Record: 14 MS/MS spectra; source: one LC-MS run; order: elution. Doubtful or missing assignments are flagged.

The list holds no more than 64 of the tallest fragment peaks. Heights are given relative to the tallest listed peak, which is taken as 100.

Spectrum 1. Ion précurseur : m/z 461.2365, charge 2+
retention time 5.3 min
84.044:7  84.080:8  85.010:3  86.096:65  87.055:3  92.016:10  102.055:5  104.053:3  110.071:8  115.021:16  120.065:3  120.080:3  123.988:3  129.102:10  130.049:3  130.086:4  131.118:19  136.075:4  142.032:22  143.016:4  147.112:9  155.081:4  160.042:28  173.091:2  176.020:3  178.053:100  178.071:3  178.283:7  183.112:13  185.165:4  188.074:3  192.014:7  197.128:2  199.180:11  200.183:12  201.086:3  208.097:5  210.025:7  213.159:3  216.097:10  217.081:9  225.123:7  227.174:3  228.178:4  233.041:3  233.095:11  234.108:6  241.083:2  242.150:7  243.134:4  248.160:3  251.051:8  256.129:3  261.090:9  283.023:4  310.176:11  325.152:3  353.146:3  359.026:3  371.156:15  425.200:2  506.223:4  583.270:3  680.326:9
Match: LQPGTDYK, favoured, 65%
Interpreted peaks: 84.044 -> imm. Q-NH3, 84.080 -> imm. K-NH3, 86.096 -> imm. L/I, 129.102 -> y1-H2O, 130.086 -> y1-NH3, 136.075 -> imm. Y, 147.112 -> y1, 225.123 -> b2-NH3, 242.150 -> b2, 256.129 -> PGT internal, 310.176 -> y2, 371.156 -> PGTD internal, 425.200 -> y3, 583.270 -> y5, 680.326 -> y6

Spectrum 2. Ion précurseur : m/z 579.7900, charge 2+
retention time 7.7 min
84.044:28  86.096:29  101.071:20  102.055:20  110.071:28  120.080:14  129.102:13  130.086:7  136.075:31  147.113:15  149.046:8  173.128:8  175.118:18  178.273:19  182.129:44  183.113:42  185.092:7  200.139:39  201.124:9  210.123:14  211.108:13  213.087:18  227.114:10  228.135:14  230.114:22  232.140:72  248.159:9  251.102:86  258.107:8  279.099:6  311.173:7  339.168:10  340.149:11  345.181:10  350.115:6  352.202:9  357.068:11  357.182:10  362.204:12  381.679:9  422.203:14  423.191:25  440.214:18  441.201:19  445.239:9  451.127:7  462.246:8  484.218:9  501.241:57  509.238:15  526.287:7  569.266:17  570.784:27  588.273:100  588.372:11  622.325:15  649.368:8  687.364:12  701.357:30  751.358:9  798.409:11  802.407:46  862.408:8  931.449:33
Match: QVETISPGDGR, secure, 99%
Modified residues: none
Calculated monoisotopic mass: 1157.5677 Da
Cleavages seen: 7 of 10
Peptide ends: one end was not made by the enzyme
Residues whose order the peaks leave open: Q1-V2, P7-D9
Interpreted peaks: 84.044 -> imm. E-H2O, 86.096 -> imm. L/I, 101.071 -> a1, 102.055 -> imm. E, 173.128 -> IS-CO internal, 175.118 -> y1, 183.113 -> IS-H2O internal, 185.092 -> SP internal, 200.139 -> a2, 201.124 -> IS internal, 210.123 -> b2-H2O, 211.108 -> b2-NH3, 228.135 -> b2, 232.140 -> y2, 339.168 -> b3-H2O, 340.149 -> b3-NH3, 440.214 -> b4-H2O, 441.201 -> b4-NH3, 484.218 -> y5-NH3, 501.241 -> y5, 570.784 -> prec-H2O++, 588.273 -> y6, 701.357 -> y7, 802.407 -> y8, 931.449 -> y9

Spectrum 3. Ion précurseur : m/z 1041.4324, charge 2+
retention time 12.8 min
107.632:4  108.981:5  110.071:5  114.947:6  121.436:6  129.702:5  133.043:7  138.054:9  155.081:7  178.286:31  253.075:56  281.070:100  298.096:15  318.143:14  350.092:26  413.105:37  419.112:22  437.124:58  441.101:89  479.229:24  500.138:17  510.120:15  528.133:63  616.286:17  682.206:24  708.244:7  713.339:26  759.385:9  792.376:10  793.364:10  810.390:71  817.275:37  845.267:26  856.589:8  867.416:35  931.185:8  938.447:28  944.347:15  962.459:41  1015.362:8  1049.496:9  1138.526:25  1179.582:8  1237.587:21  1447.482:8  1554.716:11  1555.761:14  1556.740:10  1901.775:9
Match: C(pyrocam)HC(cam)SPGYVAEAGPPHC(cam)TAK, favoured, 75%
Interpreted peaks: 110.071 -> imm. H, 133.043 -> imm. C(cam), 155.081 -> PG internal, 253.075 -> a2, 281.070 -> b2, 298.096 -> HC(cam) internal, 318.143 -> PGY internal, 413.105 -> a3, 441.101 -> b3, 479.229 -> y4, 500.138 -> a4, 510.120 -> b4-H2O, 528.133 -> b4, 616.286 -> y5, 682.206 -> b6, 713.339 -> y6, 792.376 -> y7-H2O, 793.364 -> y7-NH3, 810.390 -> y7, 817.275 -> a7, 845.267 -> b7, 867.416 -> y8, 938.447 -> y9, 944.347 -> b8, 1015.362 -> b9, 1049.496 -> y10-H2O, 1138.526 -> y11, 1237.587 -> y12, 1554.716 -> y15

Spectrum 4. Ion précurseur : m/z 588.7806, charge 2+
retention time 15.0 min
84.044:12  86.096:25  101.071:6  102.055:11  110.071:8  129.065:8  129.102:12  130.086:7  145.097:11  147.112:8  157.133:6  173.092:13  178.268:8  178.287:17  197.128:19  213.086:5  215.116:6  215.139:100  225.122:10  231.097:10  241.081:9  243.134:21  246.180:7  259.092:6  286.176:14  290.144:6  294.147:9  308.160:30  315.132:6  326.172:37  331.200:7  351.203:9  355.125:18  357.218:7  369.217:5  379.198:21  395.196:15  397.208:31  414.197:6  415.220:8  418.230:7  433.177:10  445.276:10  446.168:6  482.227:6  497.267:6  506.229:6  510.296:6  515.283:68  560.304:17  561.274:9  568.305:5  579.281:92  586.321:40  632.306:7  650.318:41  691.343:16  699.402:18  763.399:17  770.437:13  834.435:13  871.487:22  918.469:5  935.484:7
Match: EENLMDAQVK, probable, 95%
Modified residues: none
Calculated monoisotopic mass: 1175.5492 Da
Cleavages seen: 6 of 9
Peptide ends: one end was not made by the enzyme
Residues whose order the peaks leave open: N3-L4, A7-Q8
Interpreted peaks: 84.044 -> imm. E-H2O, 86.096 -> imm. L/I, 101.071 -> imm. Q, 102.055 -> a1, 129.102 -> y1-H2O, 130.086 -> y1-NH3, 147.112 -> y1, 231.097 -> a2, 241.081 -> b2-H2O, 246.180 -> y2, 259.092 -> b2, 355.125 -> b3-H2O, 445.276 -> y4, 560.304 -> y5, 691.343 -> y6, 918.469 -> y8

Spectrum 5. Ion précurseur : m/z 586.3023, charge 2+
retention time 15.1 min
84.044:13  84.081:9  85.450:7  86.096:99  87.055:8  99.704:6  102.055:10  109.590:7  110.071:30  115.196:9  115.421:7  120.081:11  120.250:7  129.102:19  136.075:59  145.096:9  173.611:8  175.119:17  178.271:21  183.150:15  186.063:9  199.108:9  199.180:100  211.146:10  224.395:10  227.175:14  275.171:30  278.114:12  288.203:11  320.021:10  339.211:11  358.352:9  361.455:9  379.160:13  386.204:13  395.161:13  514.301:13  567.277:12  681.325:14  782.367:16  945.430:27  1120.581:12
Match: LIYTNYEAGK, secure, 99%
Modified residues: none
Calculated monoisotopic mass: 1170.5921 Da
Cleavages seen: 5 of 9
Peptide ends: one end was not made by the enzyme
Residues whose order the peaks leave open: Y6-E7, A8-K10
Interpreted peaks: 84.044 -> imm. E-H2O, 84.081 -> imm. K-NH3, 86.096 -> imm. L/I, 87.055 -> imm. N, 102.055 -> imm. E, 129.102 -> y1-H2O, 136.075 -> imm. Y, 199.180 -> a2, 227.175 -> b2, 275.171 -> y3, 278.114 -> NY internal, 379.160 -> YTN internal, 386.204 -> y4-H2O, 567.277 -> y5, 681.325 -> y6, 782.367 -> y7, 945.430 -> y8

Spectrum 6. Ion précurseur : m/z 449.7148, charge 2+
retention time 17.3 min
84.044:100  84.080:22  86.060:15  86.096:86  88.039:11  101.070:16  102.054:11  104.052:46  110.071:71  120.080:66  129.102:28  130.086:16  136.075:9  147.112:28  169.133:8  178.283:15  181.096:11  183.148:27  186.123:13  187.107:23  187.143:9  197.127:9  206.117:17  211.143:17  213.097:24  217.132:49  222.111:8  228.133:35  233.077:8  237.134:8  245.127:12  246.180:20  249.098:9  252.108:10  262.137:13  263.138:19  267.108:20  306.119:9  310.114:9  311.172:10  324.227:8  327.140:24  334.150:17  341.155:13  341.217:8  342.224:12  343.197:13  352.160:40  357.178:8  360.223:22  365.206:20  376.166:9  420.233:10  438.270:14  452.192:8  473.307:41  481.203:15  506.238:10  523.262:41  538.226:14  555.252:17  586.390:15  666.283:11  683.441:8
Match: no peptide assigned

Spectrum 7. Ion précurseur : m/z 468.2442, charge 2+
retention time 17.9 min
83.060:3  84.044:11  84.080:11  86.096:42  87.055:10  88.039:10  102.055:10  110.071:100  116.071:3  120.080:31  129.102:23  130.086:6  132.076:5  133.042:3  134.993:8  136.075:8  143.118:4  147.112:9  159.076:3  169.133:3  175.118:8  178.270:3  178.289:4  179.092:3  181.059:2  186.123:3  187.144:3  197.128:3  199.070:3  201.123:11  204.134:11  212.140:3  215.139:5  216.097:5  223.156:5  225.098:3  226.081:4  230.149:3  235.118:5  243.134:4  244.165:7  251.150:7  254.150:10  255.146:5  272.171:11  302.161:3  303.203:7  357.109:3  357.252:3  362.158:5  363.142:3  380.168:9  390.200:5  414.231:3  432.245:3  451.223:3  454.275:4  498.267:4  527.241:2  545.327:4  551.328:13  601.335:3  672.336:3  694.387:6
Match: NEFLEVGK, probable, 85%
Modified residues: none
Calculated monoisotopic mass: 934.4760 Da
Cleavages seen: 5 of 7
Peptide ends: one end was not made by the enzyme
Residues whose order the peaks leave open: N1-F3
Interpreted peaks: 84.044 -> imm. E-H2O, 84.080 -> imm. K-NH3, 86.096 -> imm. L/I, 87.055 -> a1, 102.055 -> imm. E, 120.080 -> imm. F, 129.102 -> y1-H2O, 130.086 -> y1-NH3, 147.112 -> y1, 186.123 -> y2-H2O, 204.134 -> y2, 216.097 -> a2, 226.081 -> b2-H2O, 303.203 -> y3, 390.200 -> EFL internal, 414.231 -> y4-H2O, 432.245 -> y4, 545.327 -> y5

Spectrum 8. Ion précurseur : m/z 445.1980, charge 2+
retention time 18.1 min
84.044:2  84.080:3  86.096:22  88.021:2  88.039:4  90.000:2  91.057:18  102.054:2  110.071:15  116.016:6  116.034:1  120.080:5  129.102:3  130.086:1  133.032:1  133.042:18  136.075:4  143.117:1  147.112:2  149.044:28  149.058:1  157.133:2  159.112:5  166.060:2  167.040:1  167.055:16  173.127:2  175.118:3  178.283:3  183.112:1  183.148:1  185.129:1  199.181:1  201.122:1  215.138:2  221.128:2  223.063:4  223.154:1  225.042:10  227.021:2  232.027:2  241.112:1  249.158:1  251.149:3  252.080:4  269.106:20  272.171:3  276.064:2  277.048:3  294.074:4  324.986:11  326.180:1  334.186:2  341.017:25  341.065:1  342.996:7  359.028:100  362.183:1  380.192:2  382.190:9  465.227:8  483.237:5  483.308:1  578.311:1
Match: MHITLC(cam)D, outside chance, 35%
Interpreted peaks: 86.096 -> imm. L/I, 88.039 -> imm. D, 110.071 -> imm. H, 116.034 -> y1-H2O, 133.042 -> imm. C(cam), 241.112 -> a2, 269.106 -> b2, 276.064 -> y2-H2O, 294.074 -> y2, 382.190 -> b3, 465.227 -> b4-H2O, 483.237 -> b4, 578.311 -> b5-H2O

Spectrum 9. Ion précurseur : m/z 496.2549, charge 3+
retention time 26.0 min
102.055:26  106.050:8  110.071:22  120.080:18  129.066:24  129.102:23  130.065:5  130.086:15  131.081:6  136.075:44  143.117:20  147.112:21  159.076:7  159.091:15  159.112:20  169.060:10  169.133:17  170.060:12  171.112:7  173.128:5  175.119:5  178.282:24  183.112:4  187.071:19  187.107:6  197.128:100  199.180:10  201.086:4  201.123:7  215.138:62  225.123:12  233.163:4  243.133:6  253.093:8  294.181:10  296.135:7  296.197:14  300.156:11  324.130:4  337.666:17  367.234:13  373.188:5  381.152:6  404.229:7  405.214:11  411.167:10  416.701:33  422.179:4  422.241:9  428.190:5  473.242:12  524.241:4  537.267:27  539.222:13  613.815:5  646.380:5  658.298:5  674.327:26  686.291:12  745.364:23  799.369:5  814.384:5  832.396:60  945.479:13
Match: EIEGLISAHDQFK, secure, 99%
Modified residues: none
Calculated monoisotopic mass: 1485.7464 Da
Cleavages seen: 9 of 12
Peptide ends: one end was not made by the enzyme
Residues whose order the peaks leave open: E1-I2, E3-L5
Interpreted peaks: 102.055 -> a1, 110.071 -> imm. H, 120.080 -> imm. F, 129.102 -> y1-H2O, 130.086 -> y1-NH3, 131.081 -> SA-CO internal, 143.117 -> GL-CO internal, 147.112 -> y1, 159.076 -> SA internal, 169.060 -> EG-H2O internal, 171.112 -> GL internal, 173.128 -> IS-CO internal, 183.112 -> IS-H2O internal, 187.071 -> EG internal, 201.123 -> IS internal, 215.138 -> a2, 225.123 -> b2-H2O, 243.133 -> b2, 253.093 -> HD internal, 294.181 -> y2, 296.135 -> SAH internal, 300.156 -> IEG internal, 324.130 -> AHD internal, 337.666 -> y5++, 373.188 -> y6++, 381.152 -> HDQ internal, 404.229 -> y3-H2O, 405.214 -> y3-NH3, 416.701 -> y7++, 422.241 -> y3, 473.242 -> y8++, 537.267 -> y4, 613.815 -> y11-H2O++, 674.327 -> y5, 745.364 -> y6, 814.384 -> y7-H2O, 832.396 -> y7, 945.479 -> y8

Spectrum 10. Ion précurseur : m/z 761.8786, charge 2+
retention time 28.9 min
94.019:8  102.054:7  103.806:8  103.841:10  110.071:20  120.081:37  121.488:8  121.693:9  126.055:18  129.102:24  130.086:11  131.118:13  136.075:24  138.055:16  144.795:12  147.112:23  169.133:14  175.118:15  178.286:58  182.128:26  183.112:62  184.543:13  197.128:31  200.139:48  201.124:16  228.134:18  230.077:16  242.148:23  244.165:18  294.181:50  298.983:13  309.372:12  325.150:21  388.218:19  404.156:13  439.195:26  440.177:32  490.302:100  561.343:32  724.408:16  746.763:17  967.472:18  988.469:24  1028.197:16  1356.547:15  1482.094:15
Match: QVNDVNEYAPVFK, secure, 99%
Modified residues: none
Calculated monoisotopic mass: 1521.7464 Da
Cleavages seen: 6 of 12
Peptide ends: one end was not made by the enzyme
Residues whose order the peaks leave open: Q1-V2, N3-E7, P10-V11
Interpreted peaks: 102.054 -> imm. E, 120.081 -> imm. F, 129.102 -> y1-H2O, 130.086 -> y1-NH3, 136.075 -> imm. Y, 147.112 -> y1, 169.133 -> PV-CO internal, 197.128 -> PV internal, 200.139 -> a2, 228.134 -> b2, 230.077 -> ND internal, 294.181 -> y2, 325.150 -> b3-NH3, 439.195 -> b4-H2O, 440.177 -> b4-NH3, 490.302 -> y4, 561.343 -> y5, 724.408 -> y6

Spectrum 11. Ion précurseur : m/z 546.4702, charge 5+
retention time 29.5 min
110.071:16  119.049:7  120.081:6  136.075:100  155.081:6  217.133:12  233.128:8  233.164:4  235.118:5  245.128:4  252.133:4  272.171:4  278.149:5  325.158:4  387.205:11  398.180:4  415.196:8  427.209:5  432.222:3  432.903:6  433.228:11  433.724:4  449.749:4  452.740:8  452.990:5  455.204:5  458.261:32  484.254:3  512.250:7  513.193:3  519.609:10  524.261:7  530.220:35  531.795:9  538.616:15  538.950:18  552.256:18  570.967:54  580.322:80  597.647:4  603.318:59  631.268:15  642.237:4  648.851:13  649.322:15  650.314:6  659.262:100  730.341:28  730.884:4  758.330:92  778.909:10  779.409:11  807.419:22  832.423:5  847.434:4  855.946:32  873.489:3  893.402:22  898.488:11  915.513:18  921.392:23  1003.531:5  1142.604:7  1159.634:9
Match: REEDEVYPPGPYHPFPNYIRPR, secure, 99%
Modified residues: none
Calculated monoisotopic mass: 2727.3194 Da
Cleavages seen: 13 of 21
Peptide ends: one end was not made by the enzyme
Residues whose order the peaks leave open: R1-E3, P11-Y12, P16-R20, P21-R22
Interpreted peaks: 110.071 -> imm. H, 120.081 -> imm. F, 136.075 -> imm. Y, 155.081 -> PG internal, 217.133 -> PF-CO internal, 235.118 -> HP internal, 245.128 -> PF internal, 252.133 -> PPG internal, 272.171 -> y2, 398.180 -> PYH internal, 415.196 -> b3, 432.903 -> y10+++, 449.749 -> y7-NH3++, 455.204 -> GPYH internal, 458.261 -> y7++, 512.250 -> PPGPY internal, 513.193 -> b4-NH3, 519.609 -> y12+++, 530.220 -> b4, 531.795 -> y8++, 538.616 -> y13+++, 538.950 -> y13+++ 13C, 552.256 -> PGPYH internal, 570.967 -> y14+++, 580.322 -> y9++, 603.318 -> y15+++, 631.268 -> a5, 642.237 -> b5-NH3, 648.851 -> y10++, 659.262 -> b5, 730.341 -> a6, 758.330 -> b6, 778.909 -> y12++, 779.409 -> y12++ 13C, 807.419 -> y13++, 847.434 -> y14-NH3++, 855.946 -> y14++, 893.402 -> a7, 898.488 -> y7-NH3, 915.513 -> y7, 921.392 -> b7, 1142.604 -> y9-NH3, 1159.634 -> y9

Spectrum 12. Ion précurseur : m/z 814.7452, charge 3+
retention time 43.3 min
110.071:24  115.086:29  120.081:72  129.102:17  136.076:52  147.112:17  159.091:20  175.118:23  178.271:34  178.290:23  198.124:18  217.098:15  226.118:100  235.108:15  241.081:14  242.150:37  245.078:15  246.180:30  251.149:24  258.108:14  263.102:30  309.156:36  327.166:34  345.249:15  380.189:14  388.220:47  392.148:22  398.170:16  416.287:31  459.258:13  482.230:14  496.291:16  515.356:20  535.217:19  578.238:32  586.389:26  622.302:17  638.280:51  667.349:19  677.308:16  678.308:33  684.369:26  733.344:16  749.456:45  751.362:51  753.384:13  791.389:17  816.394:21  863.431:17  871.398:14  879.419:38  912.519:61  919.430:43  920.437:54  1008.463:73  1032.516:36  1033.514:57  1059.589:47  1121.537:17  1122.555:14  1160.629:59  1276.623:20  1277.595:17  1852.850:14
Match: LHEEEIQELQAQIQEQHVQI, probable, 90%
Modified residues: none
Calculated monoisotopic mass: 2441.2187 Da
Cleavages seen: 9 of 19
Peptide ends: one end was not made by the enzyme
Residues whose order the peaks leave open: L1-H2, Q10-Q14, E15-Q16, H17-I20
Interpreted peaks: 110.071 -> imm. H, 242.150 -> y2-H2O, 251.149 -> b2, 380.189 -> b3, 496.291 -> y4, 638.280 -> b5, 733.344 -> b6-H2O, 751.362 -> b6, 753.384 -> y6, 863.431 -> y7-H2O, 879.419 -> b7, 1008.463 -> b8, 1033.514 -> b17-H2O++, 1121.537 -> b9

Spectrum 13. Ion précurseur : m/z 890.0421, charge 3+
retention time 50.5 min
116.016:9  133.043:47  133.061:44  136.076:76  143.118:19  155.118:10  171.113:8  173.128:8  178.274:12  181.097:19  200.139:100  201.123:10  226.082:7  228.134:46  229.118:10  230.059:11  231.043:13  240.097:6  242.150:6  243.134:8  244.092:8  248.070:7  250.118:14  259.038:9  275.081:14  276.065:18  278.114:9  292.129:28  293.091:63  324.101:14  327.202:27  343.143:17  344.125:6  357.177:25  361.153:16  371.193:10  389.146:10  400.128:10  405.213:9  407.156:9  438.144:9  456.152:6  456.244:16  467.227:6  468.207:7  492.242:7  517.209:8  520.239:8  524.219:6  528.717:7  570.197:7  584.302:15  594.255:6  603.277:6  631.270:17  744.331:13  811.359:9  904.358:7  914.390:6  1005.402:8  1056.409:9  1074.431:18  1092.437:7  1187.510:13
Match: (cam)-GIVEQC(cam)C(cam)TSIC(cam)SLYQLENYC(cam)N, favoured, 75%
Interpreted peaks: 133.043 -> imm. C(cam), 133.061 -> y1, 136.076 -> imm. Y, 173.128 -> SI-CO internal, 200.139 -> a2, 201.123 -> SI internal, 226.082 -> EN-H2O internal, 228.134 -> b2, 229.118 -> VE internal, 230.059 -> C(cam)S-H2O internal, 242.150 -> QL internal, 243.134 -> LE internal, 244.092 -> EN internal, 248.070 -> C(cam)S internal, 250.118 -> NY-CO internal, 275.081 -> y2-H2O, 276.065 -> y2-NH3, 278.114 -> NY internal, 292.129 -> YQ internal, 293.091 -> y2, 324.101 -> YC(cam) internal, 327.202 -> b3, 343.143 -> SIC(cam)-H2O internal, 357.177 -> VEQ internal, 361.153 -> SIC(cam) internal, 371.193 -> QLE internal, 389.146 -> ENY-H2O internal, 405.213 -> LYQ internal, 407.156 -> ENY internal, 438.144 -> y3-H2O, 456.152 -> y3, 456.244 -> b4, 492.242 -> SLYQ internal, 517.209 -> VEQC(cam) internal, 520.239 -> LENY internal, 524.219 -> C(cam)SLY internal, 570.197 -> y4, 584.302 -> b5, 744.331 -> b6, 904.358 -> b7, 1005.402 -> b8, 1074.431 -> b9-H2O, 1092.437 -> b9, 1187.510 -> b10-H2O

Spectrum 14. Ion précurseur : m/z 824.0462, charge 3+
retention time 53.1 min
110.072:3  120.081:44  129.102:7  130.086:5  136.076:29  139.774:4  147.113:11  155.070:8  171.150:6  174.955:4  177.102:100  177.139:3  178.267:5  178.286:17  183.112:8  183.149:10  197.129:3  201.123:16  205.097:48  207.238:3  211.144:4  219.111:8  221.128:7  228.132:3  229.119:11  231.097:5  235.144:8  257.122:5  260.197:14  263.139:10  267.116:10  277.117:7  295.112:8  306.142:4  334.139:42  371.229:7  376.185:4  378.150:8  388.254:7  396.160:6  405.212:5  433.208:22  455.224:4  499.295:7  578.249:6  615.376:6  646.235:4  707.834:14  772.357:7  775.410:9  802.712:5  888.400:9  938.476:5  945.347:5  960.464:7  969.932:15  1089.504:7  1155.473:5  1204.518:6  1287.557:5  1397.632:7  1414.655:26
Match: GFEVVYMTEPIDEYC(cam)VQQLK and a sodium ion in place of a proton (+21.982 Da), position not fixed by the fragments, probable, 90%
Interpreted peaks: 120.081 -> imm. F, 129.102 -> y1-H2O, 130.086 -> y1-NH3, 136.076 -> imm. Y, 147.113 -> y1, 177.102 -> a2, 183.149 -> PI-CO internal, 201.123 -> EV-CO internal, 205.097 -> b2, 211.144 -> PI internal, 228.132 -> VQ internal, 229.119 -> EV internal, 231.097 -> TE internal, 235.144 -> VY-CO internal, 257.122 -> QQ internal, 260.197 -> y2, 263.139 -> VY internal, 267.116 -> YM-CO internal, 277.117 -> FE internal, 295.112 -> YM internal, 306.142 -> a3, 334.139 -> b3, 371.229 -> y3-NH3, 376.185 -> FEV internal, 378.150 -> YMT-H2O internal, 388.254 -> y3, 396.160 -> YMT internal, 405.212 -> a4, 433.208 -> b4, 615.376 -> y5, 707.834 -> y11++, 772.357 -> y12++, 775.410 -> y6, 888.400 -> y14++, 938.476 -> y7, 969.932 -> y15++, 1089.504 -> y8, 1204.518 -> y9, 1397.632 -> y11-NH3, 1414.655 -> y11

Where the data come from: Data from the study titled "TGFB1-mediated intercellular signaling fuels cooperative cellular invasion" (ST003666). Source organism: Homo sapiens. Experimental condition: material: conditioned medium; strain: follower subpopulation. The sample was digested using trypsin. Acquisition details: instrument Thermo Orbitrap Fusion Lumos Tribrid, fragmentation HCD.